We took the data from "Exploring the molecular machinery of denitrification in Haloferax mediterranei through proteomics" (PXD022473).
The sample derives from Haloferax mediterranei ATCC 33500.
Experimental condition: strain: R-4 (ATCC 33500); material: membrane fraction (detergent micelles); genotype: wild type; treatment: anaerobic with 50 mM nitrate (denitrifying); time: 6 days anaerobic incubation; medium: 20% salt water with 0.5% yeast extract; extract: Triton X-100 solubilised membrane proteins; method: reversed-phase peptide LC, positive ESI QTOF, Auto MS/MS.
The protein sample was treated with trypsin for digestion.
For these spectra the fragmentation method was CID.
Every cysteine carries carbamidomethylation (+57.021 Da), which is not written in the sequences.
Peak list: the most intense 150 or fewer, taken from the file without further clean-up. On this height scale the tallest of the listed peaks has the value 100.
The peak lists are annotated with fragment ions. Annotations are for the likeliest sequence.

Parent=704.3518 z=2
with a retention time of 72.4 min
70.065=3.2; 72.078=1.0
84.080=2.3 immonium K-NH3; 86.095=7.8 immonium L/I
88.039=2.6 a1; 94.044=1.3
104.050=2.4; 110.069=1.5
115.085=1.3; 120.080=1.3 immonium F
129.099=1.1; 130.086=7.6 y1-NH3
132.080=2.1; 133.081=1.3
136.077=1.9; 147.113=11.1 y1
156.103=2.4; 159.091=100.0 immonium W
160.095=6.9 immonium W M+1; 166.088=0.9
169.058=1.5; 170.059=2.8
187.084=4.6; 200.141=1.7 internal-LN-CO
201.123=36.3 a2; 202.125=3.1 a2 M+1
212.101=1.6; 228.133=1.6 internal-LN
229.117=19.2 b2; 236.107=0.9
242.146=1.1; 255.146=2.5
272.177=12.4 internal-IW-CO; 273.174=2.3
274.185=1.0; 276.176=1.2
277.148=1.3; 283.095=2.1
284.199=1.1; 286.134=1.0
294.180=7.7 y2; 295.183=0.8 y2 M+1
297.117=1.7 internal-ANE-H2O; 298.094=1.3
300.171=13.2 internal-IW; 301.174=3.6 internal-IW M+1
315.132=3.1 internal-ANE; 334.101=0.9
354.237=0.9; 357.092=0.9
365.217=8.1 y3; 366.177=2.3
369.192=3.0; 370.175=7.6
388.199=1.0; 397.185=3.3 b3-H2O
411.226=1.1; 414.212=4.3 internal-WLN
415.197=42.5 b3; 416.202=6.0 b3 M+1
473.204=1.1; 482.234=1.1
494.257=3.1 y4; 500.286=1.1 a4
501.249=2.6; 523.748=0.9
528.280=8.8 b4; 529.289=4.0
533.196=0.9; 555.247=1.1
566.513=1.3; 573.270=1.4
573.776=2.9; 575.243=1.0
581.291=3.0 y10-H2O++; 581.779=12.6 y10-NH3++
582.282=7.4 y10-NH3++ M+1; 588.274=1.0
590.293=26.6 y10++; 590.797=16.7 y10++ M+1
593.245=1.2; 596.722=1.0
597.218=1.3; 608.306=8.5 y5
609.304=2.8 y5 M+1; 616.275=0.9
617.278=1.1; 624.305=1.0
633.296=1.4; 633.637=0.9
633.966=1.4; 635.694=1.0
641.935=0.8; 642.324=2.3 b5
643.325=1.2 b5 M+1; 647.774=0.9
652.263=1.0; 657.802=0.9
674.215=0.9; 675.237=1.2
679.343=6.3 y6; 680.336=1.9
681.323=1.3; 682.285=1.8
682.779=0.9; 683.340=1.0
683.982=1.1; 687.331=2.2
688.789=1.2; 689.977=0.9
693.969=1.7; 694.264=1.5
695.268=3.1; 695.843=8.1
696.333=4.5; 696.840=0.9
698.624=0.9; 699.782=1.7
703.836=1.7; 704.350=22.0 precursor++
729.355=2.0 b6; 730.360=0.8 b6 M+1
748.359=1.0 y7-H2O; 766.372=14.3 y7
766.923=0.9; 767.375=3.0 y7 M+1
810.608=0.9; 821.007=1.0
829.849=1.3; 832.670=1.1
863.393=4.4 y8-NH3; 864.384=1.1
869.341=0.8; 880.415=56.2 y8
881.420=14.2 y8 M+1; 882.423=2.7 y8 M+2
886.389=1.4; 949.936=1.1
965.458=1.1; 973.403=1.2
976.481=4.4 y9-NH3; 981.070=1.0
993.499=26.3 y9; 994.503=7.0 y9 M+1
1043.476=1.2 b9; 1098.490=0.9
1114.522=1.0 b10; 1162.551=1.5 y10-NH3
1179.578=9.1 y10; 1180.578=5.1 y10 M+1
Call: DIWLNSANEAFK, probability 99%
Modifications: none | Mass error: +4.3 ppm | Protein match: Poly(3-hydroxyalkanoate) polymerase subunit PhaE (phaE, I3R9Z3) | Species: Haloferax mediterranei | Precursor neutral mass: 1406.689 Da | Order not shown by the fragments: D1-I2